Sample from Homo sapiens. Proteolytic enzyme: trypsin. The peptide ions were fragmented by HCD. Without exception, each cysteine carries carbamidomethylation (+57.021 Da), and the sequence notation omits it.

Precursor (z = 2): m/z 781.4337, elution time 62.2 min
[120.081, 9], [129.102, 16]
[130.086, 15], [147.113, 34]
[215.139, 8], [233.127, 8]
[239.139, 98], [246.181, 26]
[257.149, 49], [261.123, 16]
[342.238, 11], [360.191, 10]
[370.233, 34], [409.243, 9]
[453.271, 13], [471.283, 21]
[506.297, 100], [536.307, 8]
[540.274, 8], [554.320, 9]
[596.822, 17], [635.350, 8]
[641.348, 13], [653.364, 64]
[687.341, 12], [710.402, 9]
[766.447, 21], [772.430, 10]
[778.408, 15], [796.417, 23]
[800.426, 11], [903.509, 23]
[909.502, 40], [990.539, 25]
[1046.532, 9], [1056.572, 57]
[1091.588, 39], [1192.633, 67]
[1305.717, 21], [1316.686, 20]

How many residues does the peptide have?
Residue count: 13.

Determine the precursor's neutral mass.
By the relation M = (m/z − 1.00728) × 2, M is 1560.853 Da.

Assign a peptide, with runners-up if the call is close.
(ac)-TILTTSHLFPYVK
Confidence in the match: confident, 99%

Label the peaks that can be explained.
506.30 y4, 239.14 b2-H2O, 1192.63 y10, 653.36 y5, 1056.57 b9, 257.15 b2, 909.50 b8, 1091.59 y9, 147.11 y1, 370.23 b3, 246.18 y2, 990.54 y8, 796.42 b7, 903.51 y7, 766.45 y6, 471.28 b4, 1305.72 y11, 1316.69 b11, 596.82 y10++, 129.10 y1-H2O, 261.12 internal PY, 130.09 y1-NH3, 778.41 b7-H2O, 453.27 b4-H2O, 641.35 b6-H2O, 342.24 a3, 772.43 p-H2O++, 360.19 internal PYV, 554.32 b5-H2O, 120.08 imm F, 409.24 y3, 233.13 internal PY-CO, 215.14 internal LT

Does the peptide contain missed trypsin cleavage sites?
Missed cleavages: none.